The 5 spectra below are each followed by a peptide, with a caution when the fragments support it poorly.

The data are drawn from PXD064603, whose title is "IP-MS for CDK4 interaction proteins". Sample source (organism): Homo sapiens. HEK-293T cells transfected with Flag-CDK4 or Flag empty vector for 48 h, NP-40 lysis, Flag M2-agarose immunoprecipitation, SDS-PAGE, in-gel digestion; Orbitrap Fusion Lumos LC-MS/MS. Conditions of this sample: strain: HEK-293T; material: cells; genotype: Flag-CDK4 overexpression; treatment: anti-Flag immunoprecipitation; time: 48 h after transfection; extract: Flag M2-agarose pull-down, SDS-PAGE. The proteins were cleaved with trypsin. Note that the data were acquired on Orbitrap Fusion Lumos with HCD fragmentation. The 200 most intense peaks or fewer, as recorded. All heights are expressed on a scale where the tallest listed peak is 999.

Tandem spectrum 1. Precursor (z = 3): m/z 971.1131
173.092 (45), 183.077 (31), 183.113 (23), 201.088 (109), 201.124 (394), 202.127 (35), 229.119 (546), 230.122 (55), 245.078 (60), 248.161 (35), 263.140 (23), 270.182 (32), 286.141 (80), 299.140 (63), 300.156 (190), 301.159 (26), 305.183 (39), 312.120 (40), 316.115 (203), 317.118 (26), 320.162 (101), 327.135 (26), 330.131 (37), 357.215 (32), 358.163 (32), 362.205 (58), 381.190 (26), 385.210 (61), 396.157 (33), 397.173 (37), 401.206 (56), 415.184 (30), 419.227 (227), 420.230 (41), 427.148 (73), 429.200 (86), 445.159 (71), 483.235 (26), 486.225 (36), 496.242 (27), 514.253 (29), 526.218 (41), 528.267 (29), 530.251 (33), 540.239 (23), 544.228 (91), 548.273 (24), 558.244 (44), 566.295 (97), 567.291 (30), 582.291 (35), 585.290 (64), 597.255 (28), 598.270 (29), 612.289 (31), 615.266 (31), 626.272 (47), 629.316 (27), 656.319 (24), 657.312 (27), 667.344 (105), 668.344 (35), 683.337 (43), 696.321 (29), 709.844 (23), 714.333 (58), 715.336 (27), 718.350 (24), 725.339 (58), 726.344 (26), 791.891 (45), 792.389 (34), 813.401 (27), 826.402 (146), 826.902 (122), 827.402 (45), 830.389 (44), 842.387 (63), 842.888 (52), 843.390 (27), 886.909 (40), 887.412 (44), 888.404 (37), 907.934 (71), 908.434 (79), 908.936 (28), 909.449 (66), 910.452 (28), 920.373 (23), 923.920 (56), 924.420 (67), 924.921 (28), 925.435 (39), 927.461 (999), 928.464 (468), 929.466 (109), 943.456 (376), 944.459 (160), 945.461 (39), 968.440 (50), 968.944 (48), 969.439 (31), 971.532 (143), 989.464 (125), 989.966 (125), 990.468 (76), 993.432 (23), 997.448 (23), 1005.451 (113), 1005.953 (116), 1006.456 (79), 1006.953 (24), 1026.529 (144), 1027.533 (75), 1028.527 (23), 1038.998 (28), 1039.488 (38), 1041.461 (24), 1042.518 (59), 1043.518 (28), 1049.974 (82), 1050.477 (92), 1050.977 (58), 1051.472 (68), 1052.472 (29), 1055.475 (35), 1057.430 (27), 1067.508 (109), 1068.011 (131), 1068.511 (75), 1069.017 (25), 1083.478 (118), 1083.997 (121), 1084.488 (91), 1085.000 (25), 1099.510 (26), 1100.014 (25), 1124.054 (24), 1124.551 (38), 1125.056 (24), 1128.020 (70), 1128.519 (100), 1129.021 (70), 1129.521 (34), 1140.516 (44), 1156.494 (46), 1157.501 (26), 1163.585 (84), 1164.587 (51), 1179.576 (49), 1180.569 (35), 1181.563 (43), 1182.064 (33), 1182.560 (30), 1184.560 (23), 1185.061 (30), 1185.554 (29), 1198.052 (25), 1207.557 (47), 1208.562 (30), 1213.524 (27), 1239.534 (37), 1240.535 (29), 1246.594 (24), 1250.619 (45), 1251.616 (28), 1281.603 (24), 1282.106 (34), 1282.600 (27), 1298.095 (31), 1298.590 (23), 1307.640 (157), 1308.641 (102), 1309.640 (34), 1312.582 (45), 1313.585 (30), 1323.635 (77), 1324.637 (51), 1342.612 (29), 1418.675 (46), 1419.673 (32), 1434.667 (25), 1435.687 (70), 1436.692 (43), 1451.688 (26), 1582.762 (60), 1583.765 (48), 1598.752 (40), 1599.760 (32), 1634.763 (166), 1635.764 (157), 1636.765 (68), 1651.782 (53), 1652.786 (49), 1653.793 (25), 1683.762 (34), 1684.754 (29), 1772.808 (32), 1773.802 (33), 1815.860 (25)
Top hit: VEAEDVGVYYC[+57.0215]AHNLELPYTFGGGTK + a sodium ion in place of a proton (+21.982 Da) (site open), 0.90
Neutral mass: 2910.317 Da
Peak assignments: y4-17^2 (173.092); a2 (201.124); a2 13C (202.127); b2 (229.119); b2 13C (230.122); y2 (248.161); b3 (300.156); b3 13C (301.159); y3 (305.183); internal EAE-18 (312.120); internal AED (316.115); internal AED 13C (317.118); internal GVY (320.162); internal EAE (330.131); y4 (362.205); a4 (401.206); internal AEDV (415.184); y5 (419.227); y5 13C (420.230); b4 (429.200); internal EAED (445.159); b5-18 (526.218); b5 (544.228); y6 (566.295); y7 (667.344); y7 13C (668.344); y9-18 (909.449); y9-18 13C (910.452); y9 (927.461); y9 13C (928.464); y9 13C2 (929.466); b18^2 (1041.461); y21^2 (1184.560); y21^2 13C (1185.061); y21^2 13C2 (1185.554)

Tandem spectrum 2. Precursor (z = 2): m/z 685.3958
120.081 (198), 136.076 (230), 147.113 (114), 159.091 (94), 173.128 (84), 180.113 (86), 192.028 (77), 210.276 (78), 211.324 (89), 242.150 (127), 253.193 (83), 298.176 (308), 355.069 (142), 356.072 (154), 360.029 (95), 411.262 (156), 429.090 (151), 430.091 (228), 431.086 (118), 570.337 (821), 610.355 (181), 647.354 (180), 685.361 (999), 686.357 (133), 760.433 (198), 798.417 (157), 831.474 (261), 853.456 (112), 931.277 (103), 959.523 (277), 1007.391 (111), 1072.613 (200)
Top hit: [+27.9949]-VAVLQALASTVNR, 0.40
Neutral mass: 1368.777 Da
Peak assignments: b3 (298.176); b4 (411.262); b6 (610.355); y6 (647.354); y7 (760.433); y8 (831.474); y9 (959.523); y10 (1072.613)

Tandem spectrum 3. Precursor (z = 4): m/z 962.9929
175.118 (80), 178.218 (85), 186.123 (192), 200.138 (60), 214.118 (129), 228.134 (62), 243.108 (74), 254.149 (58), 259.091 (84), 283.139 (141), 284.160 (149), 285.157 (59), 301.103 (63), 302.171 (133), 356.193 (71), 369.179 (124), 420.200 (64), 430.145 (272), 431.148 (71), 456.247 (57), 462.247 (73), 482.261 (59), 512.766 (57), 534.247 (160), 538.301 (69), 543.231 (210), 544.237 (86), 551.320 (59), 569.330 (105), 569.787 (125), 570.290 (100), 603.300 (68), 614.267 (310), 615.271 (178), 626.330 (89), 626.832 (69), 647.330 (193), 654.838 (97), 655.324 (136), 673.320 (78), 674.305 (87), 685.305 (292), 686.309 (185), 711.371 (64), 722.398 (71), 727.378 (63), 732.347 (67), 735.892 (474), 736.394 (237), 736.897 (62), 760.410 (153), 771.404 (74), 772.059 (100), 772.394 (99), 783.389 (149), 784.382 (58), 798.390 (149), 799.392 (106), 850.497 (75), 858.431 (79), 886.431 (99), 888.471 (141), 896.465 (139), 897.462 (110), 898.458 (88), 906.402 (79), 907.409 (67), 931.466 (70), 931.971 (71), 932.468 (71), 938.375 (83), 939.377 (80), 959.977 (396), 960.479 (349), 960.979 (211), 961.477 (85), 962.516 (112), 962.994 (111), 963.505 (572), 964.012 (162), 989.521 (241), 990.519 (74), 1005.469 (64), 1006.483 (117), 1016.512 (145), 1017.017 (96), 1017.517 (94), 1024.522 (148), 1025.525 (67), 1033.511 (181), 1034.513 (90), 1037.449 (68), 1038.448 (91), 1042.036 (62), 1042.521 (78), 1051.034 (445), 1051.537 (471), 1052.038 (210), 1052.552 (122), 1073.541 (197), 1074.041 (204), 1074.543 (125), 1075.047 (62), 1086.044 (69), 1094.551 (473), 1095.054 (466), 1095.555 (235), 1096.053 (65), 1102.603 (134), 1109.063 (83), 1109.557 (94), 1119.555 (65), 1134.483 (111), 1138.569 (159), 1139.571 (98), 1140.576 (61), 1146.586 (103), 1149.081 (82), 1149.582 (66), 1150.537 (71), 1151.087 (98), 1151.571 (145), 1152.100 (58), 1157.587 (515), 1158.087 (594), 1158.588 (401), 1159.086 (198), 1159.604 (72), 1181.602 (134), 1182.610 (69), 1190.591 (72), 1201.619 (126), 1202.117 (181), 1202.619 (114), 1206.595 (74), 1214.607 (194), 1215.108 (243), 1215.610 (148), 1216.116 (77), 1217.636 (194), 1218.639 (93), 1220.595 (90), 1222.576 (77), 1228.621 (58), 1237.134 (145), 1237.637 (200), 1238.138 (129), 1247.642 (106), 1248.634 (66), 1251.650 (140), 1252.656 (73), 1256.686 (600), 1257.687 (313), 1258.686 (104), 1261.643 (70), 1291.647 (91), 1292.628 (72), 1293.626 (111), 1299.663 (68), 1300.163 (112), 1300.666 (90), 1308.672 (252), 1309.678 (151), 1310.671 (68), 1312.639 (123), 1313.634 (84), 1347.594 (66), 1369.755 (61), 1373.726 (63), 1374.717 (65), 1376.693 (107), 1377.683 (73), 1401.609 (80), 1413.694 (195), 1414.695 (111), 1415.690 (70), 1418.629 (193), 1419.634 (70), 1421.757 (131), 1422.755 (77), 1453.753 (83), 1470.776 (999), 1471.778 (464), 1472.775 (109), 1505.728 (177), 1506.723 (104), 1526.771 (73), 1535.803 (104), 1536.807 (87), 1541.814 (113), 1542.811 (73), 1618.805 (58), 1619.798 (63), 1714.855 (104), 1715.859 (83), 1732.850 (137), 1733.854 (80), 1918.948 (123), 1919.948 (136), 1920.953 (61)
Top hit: FQEHLQLQNLGINPANIGFSTLTMESDKFIC[+71.0371]IR, 0.70
Neutral mass: 3847.942 Da
Peak assignments: y1 (175.118); internal NPA (283.139); internal STL-18 (284.160); internal NLG (285.157); internal STL (302.171); internal LQN (356.193); y3 (462.247); b8^2 (512.766); b9^2 (569.787); b9^2 13C (570.290); b10^2 (626.330); b10^2 13C (626.832); b11^2 (654.838); b5 (655.324); y5 (722.398); y20^3 (772.059); y20^3 13C (772.394); y6 (850.497); b7 (896.465); b7 13C (897.462); b7 13C2 (898.458); y15^2 (931.466); y15^2 13C (931.971); y15^2 13C2 (932.468); y16^2 (959.977); y16^2 13C (960.479); y16^2 13C2 (960.979); y16^2 13C3 (961.477); precursor^4 (962.994); y17^2 (1016.512); y17^2 13C (1017.017); y17^2 13C2 (1017.517); b8 (1024.522); b8 13C (1025.525); y18^2 (1073.541); y18^2 13C (1074.041); y18^2 13C2 (1074.543); y18^2 13C3 (1075.047); y19^2 (1109.063); y19^2 13C (1109.557); b9 (1138.569); b9 13C (1139.571); b9 13C2 (1140.576); y20-17^2 (1149.081); y20-17^2 13C (1149.582); y20^2 (1157.587); y20^2 13C (1158.087); y20^2 13C2 (1158.588); y20^2 13C3 (1159.086); y9 (1181.602); y9 13C (1182.610); y21^2 (1214.607); y21^2 13C (1215.108); y21^2 13C2 (1215.610); y21^2 13C3 (1216.116); b10 (1251.650); b10 13C (1252.656); b11-17 (1291.647); y23^2 (1299.663); y23^2 13C (1300.163); y23^2 13C2 (1300.666); b11 (1308.672); b11 13C (1309.678); b11 13C2 (1310.671); y10 (1312.639); y10 13C (1313.634); y11 (1413.694); y11 13C (1414.695); y11 13C2 (1415.690); b12 (1421.757); b12 13C (1422.755); y12 (1526.771); b13 (1535.803); b13 13C (1536.807); y14 (1714.855); y14 13C (1715.859); y16 (1918.948); y16 13C (1919.948); y16 13C2 (1920.953)

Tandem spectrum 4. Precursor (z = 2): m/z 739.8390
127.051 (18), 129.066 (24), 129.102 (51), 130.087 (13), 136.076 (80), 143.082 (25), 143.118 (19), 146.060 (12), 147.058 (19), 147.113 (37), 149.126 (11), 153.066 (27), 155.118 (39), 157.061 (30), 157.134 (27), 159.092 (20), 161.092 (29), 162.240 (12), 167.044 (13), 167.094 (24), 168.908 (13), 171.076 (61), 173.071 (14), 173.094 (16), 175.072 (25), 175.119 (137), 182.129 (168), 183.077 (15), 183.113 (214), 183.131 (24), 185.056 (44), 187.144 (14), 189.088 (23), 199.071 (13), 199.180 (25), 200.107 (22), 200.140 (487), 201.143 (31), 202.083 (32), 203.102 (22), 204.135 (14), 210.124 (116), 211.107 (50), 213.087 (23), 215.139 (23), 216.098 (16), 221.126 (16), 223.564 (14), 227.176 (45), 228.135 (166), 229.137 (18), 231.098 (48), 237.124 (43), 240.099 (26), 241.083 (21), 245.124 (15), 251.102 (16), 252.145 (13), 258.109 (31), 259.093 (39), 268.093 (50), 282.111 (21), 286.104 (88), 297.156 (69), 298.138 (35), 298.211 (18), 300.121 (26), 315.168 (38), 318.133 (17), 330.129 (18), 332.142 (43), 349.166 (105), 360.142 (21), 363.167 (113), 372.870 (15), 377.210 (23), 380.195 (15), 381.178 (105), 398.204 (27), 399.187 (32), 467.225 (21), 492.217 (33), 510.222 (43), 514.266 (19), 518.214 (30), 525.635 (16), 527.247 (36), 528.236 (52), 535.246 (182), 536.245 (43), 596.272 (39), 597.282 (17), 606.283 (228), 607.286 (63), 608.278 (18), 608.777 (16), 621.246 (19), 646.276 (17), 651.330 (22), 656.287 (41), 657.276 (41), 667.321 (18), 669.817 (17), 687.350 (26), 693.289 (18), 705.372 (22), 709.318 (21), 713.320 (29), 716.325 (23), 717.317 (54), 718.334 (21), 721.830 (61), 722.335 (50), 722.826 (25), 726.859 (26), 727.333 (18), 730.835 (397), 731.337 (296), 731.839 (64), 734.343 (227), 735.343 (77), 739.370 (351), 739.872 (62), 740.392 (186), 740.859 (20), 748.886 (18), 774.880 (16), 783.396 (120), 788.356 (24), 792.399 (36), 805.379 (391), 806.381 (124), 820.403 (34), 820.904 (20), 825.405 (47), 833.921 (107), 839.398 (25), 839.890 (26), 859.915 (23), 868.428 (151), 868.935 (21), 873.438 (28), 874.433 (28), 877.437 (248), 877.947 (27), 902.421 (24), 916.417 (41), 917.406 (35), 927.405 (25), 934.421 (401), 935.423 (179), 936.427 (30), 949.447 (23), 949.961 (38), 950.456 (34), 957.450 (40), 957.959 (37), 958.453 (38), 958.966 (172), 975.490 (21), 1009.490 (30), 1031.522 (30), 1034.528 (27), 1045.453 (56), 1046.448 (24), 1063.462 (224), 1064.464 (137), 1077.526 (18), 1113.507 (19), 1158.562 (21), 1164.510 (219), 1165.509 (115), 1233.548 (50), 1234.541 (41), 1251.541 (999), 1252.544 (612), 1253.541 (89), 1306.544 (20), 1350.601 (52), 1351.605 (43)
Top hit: QVSTEEAQAWC[+71.0371]R, 0.90
Calculated monoisotopic mass: 1477.6620 Da; Explained intensity: 61%; Neutral mass: 1477.663 Da
Peak assignments: imm. W (159.092); internal ST-28 (161.092); internal ST-18 (171.076); y1 (175.119); internal ST (189.088); a2 (200.140); a2 13C (201.143); internal TE-28 (203.102); b2-18 (210.124); b2-17 (211.107); internal TE-18 (213.087); b2 (228.135); b2 13C (229.137); internal TE (231.098); internal EE-18 (241.083); internal EE (259.093); b3-18 (297.156); b3-17 (298.138); internal STE-18 (300.121); b3 (315.168); internal STE (318.133); internal EEA (330.129); y2-17 (332.142); y2 (349.166); internal TEE (360.142); b4-18 (398.204); b4-17 (399.187); y3-17 (518.214); b5-18 (527.247); b5-17 (528.236); y3 (535.246); y3 13C (536.245); y4 (606.283); y4 13C (607.286); b6-18 (656.287); b6-17 (657.276); y5-17 (717.317); b7-18 (727.333); precursor-18^2 (730.835); precursor-18^2 13C (731.337); precursor-18^2 13C2 (731.839); y5 (734.343); y5 13C (735.343); y6-17 (788.356); y6 (805.379); y6 13C (806.381); y7-18 (916.417); b9-17 (927.405); y7 (934.421); y7 13C (935.423); y7 13C2 (936.427); y8-18 (1045.453); y8-18 13C (1046.448); y8 (1063.462); y8 13C (1064.464); y9 (1164.510); y9 13C (1165.509); y10 (1251.541); y10 13C (1252.544); y10 13C2 (1253.541); y11 (1350.601); y11 13C (1351.605)

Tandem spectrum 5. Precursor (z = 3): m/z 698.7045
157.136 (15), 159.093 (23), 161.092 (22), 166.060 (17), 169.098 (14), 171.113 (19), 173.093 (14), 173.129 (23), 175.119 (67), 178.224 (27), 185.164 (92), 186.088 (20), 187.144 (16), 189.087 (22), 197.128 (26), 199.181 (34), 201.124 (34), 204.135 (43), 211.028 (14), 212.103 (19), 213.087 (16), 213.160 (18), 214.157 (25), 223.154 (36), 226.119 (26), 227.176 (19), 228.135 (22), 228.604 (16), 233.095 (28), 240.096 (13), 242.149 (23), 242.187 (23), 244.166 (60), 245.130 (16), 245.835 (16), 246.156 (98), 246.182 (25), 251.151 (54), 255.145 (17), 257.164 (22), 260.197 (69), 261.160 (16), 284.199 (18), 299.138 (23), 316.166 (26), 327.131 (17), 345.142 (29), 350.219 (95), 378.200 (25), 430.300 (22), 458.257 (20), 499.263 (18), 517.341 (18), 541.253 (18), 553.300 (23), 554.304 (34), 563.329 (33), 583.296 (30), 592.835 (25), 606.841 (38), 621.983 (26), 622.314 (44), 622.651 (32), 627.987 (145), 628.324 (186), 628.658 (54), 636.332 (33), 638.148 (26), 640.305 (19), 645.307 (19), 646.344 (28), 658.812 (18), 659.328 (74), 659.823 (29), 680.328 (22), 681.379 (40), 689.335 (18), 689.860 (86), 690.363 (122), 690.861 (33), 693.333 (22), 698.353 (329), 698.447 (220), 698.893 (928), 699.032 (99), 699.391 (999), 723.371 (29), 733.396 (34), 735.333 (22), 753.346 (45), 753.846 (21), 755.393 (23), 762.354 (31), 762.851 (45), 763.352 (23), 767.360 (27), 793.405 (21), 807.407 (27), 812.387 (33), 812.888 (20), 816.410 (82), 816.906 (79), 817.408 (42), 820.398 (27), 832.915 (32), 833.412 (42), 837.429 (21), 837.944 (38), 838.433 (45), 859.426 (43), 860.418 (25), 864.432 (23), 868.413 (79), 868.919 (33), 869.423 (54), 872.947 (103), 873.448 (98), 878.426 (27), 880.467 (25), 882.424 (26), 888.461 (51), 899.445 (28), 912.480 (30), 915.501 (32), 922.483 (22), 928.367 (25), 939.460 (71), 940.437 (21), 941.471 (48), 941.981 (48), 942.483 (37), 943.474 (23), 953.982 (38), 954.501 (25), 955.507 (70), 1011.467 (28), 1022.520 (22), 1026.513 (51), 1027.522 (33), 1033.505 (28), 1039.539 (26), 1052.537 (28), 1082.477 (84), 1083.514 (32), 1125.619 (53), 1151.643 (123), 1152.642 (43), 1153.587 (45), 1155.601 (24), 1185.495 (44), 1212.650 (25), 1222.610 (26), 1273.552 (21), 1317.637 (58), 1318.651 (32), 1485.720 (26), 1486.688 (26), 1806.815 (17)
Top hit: VIHLSNLPH[+57.0215]SGYSDSAVLK, 0.70
Neutral mass: 2093.092 Da
Peak assignments: a2 (185.164); b2 (213.160); b4-18^2 (223.154); y2-18 (242.187); y2 (260.197); internal AVL (284.199); b3 (350.219); y4 (430.300); y5 (517.341); b11^2 (606.841); y17^3 (627.987); y17^3 13C (628.324); y17^3 13C2 (628.658); y12^2 (659.328); b13-17^2 (723.371); y15-18^2 (807.407); y15^2 (816.410); y15^2 13C (816.906); y15^2 13C2 (817.408); b15^2 (832.915); b15^2 13C (833.412); b16-18^2 (859.426); y8-18 (864.432); b16^2 (868.413); b16^2 13C (868.919); b16^2 13C2 (869.423); y16^2 (872.947); y16^2 13C (873.448); y9 (939.460); y17^2 (941.471); y17^2 13C (941.981); y17^2 13C2 (942.483); y10 (1026.513); y10 13C (1027.522); b11 (1212.650); y12 (1317.637); y12 13C (1318.651)